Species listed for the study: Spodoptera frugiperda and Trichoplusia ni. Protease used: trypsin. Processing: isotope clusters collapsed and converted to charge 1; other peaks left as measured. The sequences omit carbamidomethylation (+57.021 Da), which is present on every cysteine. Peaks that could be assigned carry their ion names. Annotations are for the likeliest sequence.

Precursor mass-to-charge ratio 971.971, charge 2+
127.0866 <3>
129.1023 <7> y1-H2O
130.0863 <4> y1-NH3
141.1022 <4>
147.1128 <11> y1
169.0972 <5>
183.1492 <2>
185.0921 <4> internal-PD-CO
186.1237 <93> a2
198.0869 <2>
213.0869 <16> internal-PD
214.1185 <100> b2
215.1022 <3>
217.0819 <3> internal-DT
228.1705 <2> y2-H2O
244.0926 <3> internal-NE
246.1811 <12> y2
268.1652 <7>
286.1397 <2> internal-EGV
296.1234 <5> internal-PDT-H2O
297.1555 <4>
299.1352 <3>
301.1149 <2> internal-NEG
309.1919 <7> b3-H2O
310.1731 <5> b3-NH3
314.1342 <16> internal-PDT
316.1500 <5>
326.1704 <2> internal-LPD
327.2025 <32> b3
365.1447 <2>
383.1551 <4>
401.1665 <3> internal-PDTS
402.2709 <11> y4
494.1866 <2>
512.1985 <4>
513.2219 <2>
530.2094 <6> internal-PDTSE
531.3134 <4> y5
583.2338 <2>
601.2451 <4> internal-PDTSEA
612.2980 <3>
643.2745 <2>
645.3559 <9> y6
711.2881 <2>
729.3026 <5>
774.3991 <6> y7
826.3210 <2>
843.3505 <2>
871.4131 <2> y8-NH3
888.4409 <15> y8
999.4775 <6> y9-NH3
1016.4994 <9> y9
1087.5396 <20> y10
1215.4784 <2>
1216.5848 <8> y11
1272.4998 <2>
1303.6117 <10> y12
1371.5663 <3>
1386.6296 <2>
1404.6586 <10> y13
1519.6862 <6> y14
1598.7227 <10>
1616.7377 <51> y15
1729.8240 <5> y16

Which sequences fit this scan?
NVLPDTSEAQNENEGVVK, 0.99

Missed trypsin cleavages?
Zero.

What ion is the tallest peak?
That peak, m/z 214.1185, is b2: the first 2 residues (NV), charge 1+.